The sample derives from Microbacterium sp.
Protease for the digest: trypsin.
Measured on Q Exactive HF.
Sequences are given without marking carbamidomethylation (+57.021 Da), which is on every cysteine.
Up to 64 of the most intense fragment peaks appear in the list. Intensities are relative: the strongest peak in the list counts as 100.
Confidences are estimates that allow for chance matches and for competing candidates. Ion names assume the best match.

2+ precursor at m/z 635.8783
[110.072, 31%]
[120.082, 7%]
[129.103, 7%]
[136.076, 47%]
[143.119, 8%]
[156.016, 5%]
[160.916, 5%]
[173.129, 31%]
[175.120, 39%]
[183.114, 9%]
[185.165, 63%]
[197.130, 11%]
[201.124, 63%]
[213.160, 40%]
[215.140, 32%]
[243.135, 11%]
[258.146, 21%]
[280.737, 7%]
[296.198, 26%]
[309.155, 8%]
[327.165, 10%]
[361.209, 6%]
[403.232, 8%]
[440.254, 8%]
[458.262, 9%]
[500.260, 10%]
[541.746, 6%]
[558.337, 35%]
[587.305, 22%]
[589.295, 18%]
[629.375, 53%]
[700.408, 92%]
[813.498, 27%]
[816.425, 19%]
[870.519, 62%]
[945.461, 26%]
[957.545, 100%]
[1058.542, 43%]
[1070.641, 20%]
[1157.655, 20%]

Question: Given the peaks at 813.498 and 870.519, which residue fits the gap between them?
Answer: The gap equals 57.021 and corresponds to glycine (G), which has a residue mass of 57.021.

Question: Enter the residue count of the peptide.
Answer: Length: 13 residues.

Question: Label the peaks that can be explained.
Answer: 957.545 = y(10), 700.408 = y(7), 201.124 = b(2), 870.519 = y(9), 629.375 = y(6), 175.120 = y(1), 558.337 = y(5), 173.129 = a(2), 813.498 = y(8), 296.198 = b(3)-H2O, 258.146 = internal LSG, 1070.641 = y(11), 183.114 = b(2)-H2O, 458.262 = b(5), 440.254 = b(5)-H2O

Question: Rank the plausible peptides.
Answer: ISLSGLAAANVVR 0.99
Likely also present: LVLENLADVER (2+, m/z 635.85): 213.160 = b(2), 403.232 = y(3), 589.295 = y(5), 816.425 = y(7), 945.461 = y(8)